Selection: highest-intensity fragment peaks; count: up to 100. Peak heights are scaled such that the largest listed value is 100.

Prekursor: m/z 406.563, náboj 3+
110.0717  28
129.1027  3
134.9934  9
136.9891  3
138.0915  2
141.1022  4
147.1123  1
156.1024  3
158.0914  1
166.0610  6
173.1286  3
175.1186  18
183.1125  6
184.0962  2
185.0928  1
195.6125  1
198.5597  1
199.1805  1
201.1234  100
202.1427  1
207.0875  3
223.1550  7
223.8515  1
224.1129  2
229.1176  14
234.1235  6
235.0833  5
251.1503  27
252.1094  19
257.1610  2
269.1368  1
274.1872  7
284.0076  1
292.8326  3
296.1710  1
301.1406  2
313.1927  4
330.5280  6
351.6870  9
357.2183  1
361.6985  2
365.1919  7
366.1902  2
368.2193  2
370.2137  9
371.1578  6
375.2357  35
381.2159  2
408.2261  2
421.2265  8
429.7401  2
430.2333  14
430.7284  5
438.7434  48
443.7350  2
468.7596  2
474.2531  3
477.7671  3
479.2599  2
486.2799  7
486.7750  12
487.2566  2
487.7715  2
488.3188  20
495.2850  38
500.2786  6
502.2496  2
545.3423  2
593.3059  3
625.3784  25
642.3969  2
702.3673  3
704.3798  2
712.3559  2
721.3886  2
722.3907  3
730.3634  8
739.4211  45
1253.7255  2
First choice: DLLHNHLTVR [very high, 99%]
Chemical formula: C53H88N18O15; Intensity explained: 80%; Backbone bonds with an ion: 9 of 9; Order taken from the database: none
Fragment annotation: 175.1186 is y1 +R | 274.1872 is y2 +V | 375.2357 is y3 +T | 488.3188 is y4 +L | 625.3784 is y5 +H | 313.1927 is y5++ | 739.4211 is y6 +N | 370.2137 is y6++ | 438.7434 is y7++ +H | 292.8326 is y7+++ | 495.2850 is y8++ +L | 330.5280 is y8+++ | 368.2193 is y9+++ +L | 229.1176 is b2 +DL | 479.2599 is b4 +LH | 593.3059 is b5 +N | 730.3634 is b6 +H | 158.0914 is y1-NH3 | 257.1610 is y2-NH3 | 722.3907 is y6-NH3 | 361.6985 is y6-NH3++ | 429.7401 is y7-H2O++ | 430.2333 is y7-NH3++ | 486.2799 is y8-H2O++ | 486.7750 is y8-NH3++ | 712.3559 is b6-H2O | 201.1234 is a2 | 702.3673 is a6 | 223.1550 is internal-LH-CO | 224.1129 is internal-HN-CO | 251.1503 is internal-LH | 252.1094 is internal-HN | 365.1919 is internal-LHN | 502.2496 is internal-LHNH | 110.0717 is H immonium

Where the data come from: Derived from Homo sapiens. MS/MS fragmentation: HCD.